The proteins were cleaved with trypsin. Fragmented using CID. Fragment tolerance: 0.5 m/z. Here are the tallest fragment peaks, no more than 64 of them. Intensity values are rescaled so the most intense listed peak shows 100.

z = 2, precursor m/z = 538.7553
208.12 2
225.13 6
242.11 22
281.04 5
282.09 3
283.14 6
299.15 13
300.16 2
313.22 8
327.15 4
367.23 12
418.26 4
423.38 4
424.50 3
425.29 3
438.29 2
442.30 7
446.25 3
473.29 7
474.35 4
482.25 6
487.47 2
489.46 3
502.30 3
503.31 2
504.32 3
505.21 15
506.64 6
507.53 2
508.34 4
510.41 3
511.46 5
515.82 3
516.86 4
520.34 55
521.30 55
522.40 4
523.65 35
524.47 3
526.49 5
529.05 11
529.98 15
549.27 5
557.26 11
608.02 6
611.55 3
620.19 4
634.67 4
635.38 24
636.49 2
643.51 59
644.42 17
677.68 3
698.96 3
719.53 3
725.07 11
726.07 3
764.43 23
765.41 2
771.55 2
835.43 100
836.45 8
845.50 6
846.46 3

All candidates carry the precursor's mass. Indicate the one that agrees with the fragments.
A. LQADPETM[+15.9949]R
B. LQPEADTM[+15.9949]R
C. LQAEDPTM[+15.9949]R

Final answer: C, LQAEDPTM[+15.9949]R. How many b and y ions match? 7 for A, 5 for B and 11 for C.

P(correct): 0.99
Explained peaks: 225.13 = b2-NH3, 242.11 = b2, 313.22 = b3, 423.38 = y3, 425.29 = b4-NH3, 442.30 = b4, 502.30 = y4-H2O, 520.34 = y4, 529.98 = precursor-H2O 2+, 557.26 = b5, 635.38 = y5, 764.43 = y6, 765.41 = y6 isotope, 835.43 = y7, 836.45 = y7 isotope